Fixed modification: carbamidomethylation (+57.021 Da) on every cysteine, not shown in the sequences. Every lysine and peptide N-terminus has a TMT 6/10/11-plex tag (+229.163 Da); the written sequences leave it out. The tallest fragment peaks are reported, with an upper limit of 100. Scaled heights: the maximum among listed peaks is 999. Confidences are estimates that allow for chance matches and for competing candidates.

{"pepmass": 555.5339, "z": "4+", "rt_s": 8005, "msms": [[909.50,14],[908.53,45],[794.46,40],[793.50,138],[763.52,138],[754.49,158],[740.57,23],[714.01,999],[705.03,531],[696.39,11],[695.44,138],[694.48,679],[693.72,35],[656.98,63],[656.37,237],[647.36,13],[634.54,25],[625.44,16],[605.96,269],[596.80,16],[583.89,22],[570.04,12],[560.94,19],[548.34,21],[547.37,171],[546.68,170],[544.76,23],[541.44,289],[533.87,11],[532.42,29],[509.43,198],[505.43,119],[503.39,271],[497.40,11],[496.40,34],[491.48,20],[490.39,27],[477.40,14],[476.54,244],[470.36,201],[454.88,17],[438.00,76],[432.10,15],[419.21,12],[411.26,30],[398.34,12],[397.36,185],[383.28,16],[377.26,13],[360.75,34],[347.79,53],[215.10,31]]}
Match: FLGFVDTEEMTGTHLHR (confidence 99%)
Formula: C96[13C]4H152N25[15N]O29S | Monoisotopic mass: 2218.1044 Da | Error: +1.0 ppm | Cleavages seen: 10 of 16 | Source protein: Zinc finger MYM-type protein 1 (ZMYM1, Q5SVZ6) | Protein's organism: Homo sapiens
Interpreted peaks: y6++ at 360.75; b5++ at 397.36; y7++ at 411.26; y11+++ at 438.00; y12+++ or y8++ at 476.54; b2+ at 490.39; b7++ at 505.43; y13+++ at 509.43; y9-H2O++ at 532.42; y9++ at 541.44; b3+ at 547.37; b3+ isotope at 548.34; y10++ at 605.96; b9++ at 634.54; y11++ at 656.37; b4+ at 694.48; b4+ isotope at 695.44; y12-H2O++ at 705.03; y12++ at 714.01; y13-H2O++ at 754.49; y13++ at 763.52; b5+ at 793.50; b5+ isotope at 794.46; b6+ at 908.53; b6+ isotope at 909.50

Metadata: The specimen is from Homo sapiens. Conditions of this sample: run type: fraction series; strain: Jurkat; material: cells; health: T-cell acute lymphoblastic leukemia cell line; time: 4 hours; tmt channels: vehicle (DMSO) x3, ALV1 1 µM, ALV2 1 µM; fraction: 7. Protein digestion was performed with trypsin. For these measurements the instrument was Orbitrap Fusion Lumos and fragmentation was done by CID. Low-resolution MS/MS; allow 0.5 m/z on fragment masses.